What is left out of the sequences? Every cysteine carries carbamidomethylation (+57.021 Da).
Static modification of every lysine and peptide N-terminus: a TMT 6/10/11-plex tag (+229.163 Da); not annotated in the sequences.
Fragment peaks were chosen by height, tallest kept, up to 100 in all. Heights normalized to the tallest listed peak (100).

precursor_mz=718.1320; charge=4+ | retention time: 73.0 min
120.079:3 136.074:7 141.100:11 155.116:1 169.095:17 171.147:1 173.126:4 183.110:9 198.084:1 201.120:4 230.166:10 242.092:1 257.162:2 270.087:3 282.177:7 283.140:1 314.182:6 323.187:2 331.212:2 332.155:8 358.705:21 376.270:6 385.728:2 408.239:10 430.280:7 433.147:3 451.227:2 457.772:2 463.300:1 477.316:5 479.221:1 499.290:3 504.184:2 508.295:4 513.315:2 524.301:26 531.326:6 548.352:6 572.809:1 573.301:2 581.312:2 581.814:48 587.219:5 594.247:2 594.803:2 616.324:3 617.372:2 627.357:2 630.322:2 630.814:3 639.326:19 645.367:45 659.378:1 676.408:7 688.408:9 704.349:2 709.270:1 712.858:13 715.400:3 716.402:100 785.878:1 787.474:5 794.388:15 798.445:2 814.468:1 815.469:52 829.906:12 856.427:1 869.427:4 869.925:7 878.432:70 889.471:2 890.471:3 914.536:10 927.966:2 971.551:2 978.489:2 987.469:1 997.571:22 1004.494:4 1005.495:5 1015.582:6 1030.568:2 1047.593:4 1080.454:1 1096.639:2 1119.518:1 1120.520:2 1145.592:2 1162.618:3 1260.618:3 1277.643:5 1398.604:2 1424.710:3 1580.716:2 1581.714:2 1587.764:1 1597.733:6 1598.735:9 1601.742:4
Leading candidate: TVTNAVVTVPAYFN(+0.98)DSQRQATK 0.99
Theoretical neutral mass: 2868.5387 Da
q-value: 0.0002
Source protein: Heat shock cognate 71 kDa protein (Hspa8, P63017)
Protein's organism: Mus musculus
Observed mass: 2868.499 Da
Order not shown by the fragments: S16-R18
Explained peaks:
- b5, 716.402
- y13^2, 878.432
- b6, 815.469
- y8^2, 581.814
- b4, 645.367
- y7^2, 524.301
- b8-H2O, 997.571
- y9^2, 639.326
- PA internal, 169.095
- y11^2, 794.388
- y10^2, 712.858
- y12^2, 829.906
- PA-CO internal, 141.100
- b7, 914.536
- cleaved tag, 230.166
- a5, 688.408
- VT-H2O internal, 183.110
- PAY internal, 332.155
- y13-NH3^2, 869.925
- b2, 430.280
- y4, 676.408
- immonium Y, 136.074
- y1, 376.270
- b8, 1015.582
- b3, 531.326
- y3, 548.352
- y9, 1277.643
- a6, 787.474
- y2, 477.316
- y13-H2O^2, 869.427
- VT-CO internal, 173.126
- VT internal, 201.120
- y7, 1047.593
- y8, 1162.618
- y9-NH3^2, 630.814
- y10, 1424.710
- immonium F, 120.079
- y9-NH3, 1260.618
- y15^2, 978.489
- b3-H2O, 513.315
- y14^2, 927.966
- b1, 331.212
- b6-NH3, 798.445
- b4-H2O, 627.357
- y8-NH3^2, 573.301
- y9-H2O^2, 630.322
- y8-NH3, 1145.592
- b9-H2O, 1096.639
- y7-NH3, 1030.568
- y10-NH3^2, 704.349
- a4, 617.372
- PAYFN(+0.98) internal, 594.247
- PAYFN(+0.98)D internal, 709.270
- y4-NH3, 659.378
- y8-H2O^2, 572.809
- y11, 1587.764
- y11-NH3^2, 785.878
- PAYF internal, 479.221

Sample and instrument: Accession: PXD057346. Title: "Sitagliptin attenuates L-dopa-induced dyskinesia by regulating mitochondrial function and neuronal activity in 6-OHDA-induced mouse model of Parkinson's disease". Taxon: Mus musculus. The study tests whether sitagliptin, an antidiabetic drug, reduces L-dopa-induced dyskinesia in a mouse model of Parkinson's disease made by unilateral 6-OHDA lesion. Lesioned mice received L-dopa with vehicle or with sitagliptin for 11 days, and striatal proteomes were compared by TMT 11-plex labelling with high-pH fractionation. Conditions of this sample: run type: fraction series; material: striatum; mixed conditions: vehicle + L-dopa and sitagliptin + L-dopa; fraction: fraction 09. Cleavage enzyme: trypsin. Acquisition: HCD on Orbitrap Exploris 240.